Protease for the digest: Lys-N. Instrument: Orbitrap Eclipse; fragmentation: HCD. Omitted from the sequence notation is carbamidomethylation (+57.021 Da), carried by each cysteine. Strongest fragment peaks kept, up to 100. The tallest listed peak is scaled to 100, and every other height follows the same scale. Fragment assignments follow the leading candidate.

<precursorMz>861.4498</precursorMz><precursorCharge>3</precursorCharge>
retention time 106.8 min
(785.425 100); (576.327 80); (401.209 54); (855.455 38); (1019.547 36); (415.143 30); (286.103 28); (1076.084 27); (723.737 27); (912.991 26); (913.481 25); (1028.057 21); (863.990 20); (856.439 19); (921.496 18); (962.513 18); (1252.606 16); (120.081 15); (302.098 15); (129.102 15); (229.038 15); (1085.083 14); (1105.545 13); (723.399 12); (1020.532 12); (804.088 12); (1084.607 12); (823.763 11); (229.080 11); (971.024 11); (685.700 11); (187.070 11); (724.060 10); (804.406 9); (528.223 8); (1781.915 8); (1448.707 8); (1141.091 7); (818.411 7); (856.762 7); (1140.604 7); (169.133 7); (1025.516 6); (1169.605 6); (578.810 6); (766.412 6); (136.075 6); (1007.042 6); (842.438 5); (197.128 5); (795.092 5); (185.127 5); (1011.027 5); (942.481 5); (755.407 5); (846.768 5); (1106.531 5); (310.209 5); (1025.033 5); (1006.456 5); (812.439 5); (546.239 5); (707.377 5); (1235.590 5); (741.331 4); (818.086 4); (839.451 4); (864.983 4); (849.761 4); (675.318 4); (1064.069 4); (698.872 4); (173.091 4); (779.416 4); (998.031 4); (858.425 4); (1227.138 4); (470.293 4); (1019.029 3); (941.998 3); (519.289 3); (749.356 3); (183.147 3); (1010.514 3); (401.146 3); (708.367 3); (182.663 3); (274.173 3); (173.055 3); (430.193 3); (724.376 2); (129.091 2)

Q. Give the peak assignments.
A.
- 173.09: y2
- 546.24: y5
- 401.21: y7++
- 578.81: y10++
- 707.38: y12++
- 863.99: y15++
- 921.50: y16++
- 971.02: y17++
- 1028.06: y18++
- 1084.61: y19++
- 766.41: y20+++
- 823.76: y22+++
- 229.08: b2
- 286.10: b3
- 415.14: b4
- 528.22: b5
- 741.33: b7
- 1781.92: b16
- 1019.03: b18++
- 1025.52: y9-H2O
- 698.87: y12-NH3++
- 755.41: y13-NH3++
- 912.99: y16-NH3++
- 962.51: y17-NH3++
- 1019.55: y18-NH3++
- 1076.08: y19-NH3++
- 1140.60: y20-NH3++
- 1252.61: b12-H2O
- 818.41: b15-NH3++
- 1010.51: b18-NH3++
- 855.46: p-H2O+++
- 173.06: internal-DG
- 187.07: internal-GE
- 302.10: internal-DGE

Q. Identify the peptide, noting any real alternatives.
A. [Acetyl]-ADGELNVDSLITRLLEVRGCRPG [secure]